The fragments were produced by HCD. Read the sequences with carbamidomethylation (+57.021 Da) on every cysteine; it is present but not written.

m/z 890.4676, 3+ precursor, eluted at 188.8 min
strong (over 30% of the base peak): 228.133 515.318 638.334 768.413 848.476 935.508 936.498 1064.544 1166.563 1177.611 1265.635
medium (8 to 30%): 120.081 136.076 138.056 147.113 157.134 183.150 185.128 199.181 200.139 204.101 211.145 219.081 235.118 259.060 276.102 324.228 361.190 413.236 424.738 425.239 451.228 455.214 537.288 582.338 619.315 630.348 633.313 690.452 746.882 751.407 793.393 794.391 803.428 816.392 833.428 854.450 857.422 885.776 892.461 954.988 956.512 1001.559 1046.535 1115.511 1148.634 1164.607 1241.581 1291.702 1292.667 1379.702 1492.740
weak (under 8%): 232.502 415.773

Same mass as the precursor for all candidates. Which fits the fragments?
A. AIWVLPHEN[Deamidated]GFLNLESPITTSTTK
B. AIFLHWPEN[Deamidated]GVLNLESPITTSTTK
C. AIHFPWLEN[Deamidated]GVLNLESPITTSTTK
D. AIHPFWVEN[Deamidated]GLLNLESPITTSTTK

Best fit: B

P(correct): 99%
Peak annotations: 120.081 imm F, 147.113 y1, 157.134 a2, 183.150 internal PI-CO, 185.128 b2, 200.139 internal LN-CO, 211.145 internal PI, 228.133 internal LN, 413.236 internal PITT, 424.738 y8^2, 537.288 y5, 582.338 b5, 633.313 b11^2, 638.334 y6, 746.882 b13^2, 751.407 y7, 768.413 b6, 803.428 b14^2, 848.476 y8, 935.508 y9, 1046.535 y10-H2O, 1064.544 y10, 1166.563 b10, 1177.611 y11, 1265.635 b11, 1492.740 b13